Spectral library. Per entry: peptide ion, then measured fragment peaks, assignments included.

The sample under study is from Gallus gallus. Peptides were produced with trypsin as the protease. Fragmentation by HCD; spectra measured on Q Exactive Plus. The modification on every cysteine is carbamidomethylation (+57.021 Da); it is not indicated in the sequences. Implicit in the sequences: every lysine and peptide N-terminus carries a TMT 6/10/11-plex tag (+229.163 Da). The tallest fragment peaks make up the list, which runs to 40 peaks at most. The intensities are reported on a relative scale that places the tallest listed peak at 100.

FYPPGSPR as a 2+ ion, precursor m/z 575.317
110.072 21
112.087 5 R-NH3 immonium
115.086 9
120.081 8 F immonium
136.076 14 Y immonium
158.092 9 y1-NH3
175.118 19 y1
176.159 7
188.159 6
230.170 100 tag ion
248.179 13
255.145 15 y2-NH3
272.169 10 y2
301.242 6
315.258 5
319.179 5
329.234 7
339.164 8 PPGS internal
343.252 7
349.241 12 a1
376.276 26
377.238 32 b1
444.261 5
473.323 5
512.310 14 a2
513.271 5 y5
518.285 6
540.302 41 b2
542.824 6
550.294 7
593.297 9 y6-NH3
610.330 24 y6
773.400 18 y7
791.422 7 b5
850.454 5
878.455 7 b6
920.457 7
990.566 5
991.515 10
992.502 40
Assignment confidence: 0.99

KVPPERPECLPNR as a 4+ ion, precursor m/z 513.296
110.071 33
112.087 14 R-NH3 immonium
158.092 10 y1-NH3
175.118 47 y1
210.087 11
230.169 44 tag ion
248.180 77
280.219 32
294.216 34 b1++
329.752 50
343.751 55 b2++
376.274 24
386.214 25 y3
389.252 11 b6+++
464.617 11 b8+++
491.299 12
499.295 10 y4
505.320 16 b5++
508.629 10
509.038 17 parent-NH3++++
509.291 10 parent-NH3++++ isotope
517.962 21 b9+++
521.264 15 y8++
546.324 37
550.339 19
555.300 10
555.656 18 b10+++
574.863 22 b6-NH3++
619.330 17
626.016 17 b12+++
626.348 22 b12+++ isotope
631.346 45
631.682 100
634.311 17 y10++
659.323 17 y5
674.319 15 y11-NH3++
682.838 41 y11++
732.372 10 y12++
868.460 14
885.424 26 y7
Assignment confidence: 0.99